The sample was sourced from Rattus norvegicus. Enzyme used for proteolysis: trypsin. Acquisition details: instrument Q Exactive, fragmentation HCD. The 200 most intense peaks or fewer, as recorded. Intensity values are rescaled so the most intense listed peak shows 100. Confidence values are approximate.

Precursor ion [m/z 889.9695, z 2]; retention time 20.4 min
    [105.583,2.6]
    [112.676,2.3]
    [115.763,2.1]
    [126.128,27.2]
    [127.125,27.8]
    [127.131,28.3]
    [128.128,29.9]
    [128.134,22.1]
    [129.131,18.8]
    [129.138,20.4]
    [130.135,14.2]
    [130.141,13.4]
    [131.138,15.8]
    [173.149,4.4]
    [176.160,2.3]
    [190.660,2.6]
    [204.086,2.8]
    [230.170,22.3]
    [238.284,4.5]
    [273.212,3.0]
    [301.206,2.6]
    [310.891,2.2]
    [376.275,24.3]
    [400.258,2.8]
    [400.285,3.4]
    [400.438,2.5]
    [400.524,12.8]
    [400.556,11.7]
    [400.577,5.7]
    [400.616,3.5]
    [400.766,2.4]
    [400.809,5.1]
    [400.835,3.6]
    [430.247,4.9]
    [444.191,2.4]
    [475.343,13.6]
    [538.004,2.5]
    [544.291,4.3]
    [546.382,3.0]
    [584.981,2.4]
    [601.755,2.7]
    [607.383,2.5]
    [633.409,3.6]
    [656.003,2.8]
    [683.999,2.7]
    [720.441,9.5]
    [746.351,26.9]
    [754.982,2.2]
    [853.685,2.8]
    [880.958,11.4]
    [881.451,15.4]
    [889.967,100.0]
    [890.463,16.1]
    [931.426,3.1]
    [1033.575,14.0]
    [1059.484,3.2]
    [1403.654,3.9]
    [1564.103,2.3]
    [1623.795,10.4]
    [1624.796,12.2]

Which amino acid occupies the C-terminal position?
Residue: lysine (K).

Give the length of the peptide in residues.
Peptide length = 13 residues.

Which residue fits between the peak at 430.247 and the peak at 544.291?
Difference 114.044, in line with asparagine (N) (residue mass 114.043).

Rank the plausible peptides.
[TMT6plex]-AENSDGQQSSAVK[TMT6plex], almost certain, 99%

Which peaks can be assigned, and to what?
376.275 → y(1)
475.343 → y(2)
546.382 → y(3)
633.409 → y(4)
720.441 → y(5)
1033.575 → y(8)
301.206 → b(1)
430.247 → b(2)
544.291 → b(3)
746.351 → b(5)
931.426 → b(7)
1059.484 → b(8)
1403.654 → b(12)
273.212 → a(1)
880.958 → parent-18(2+)
881.451 → parent-17(2+)
889.967 → parent(2+)
230.170 → tag ion
126.128 → tag reporter
127.125 → tag reporter
127.131 → tag reporter
128.128 → tag reporter
128.134 → tag reporter
129.131 → tag reporter
129.138 → tag reporter
130.135 → tag reporter
130.141 → tag reporter
131.138 → tag reporter
890.463 → parent(2+) M+1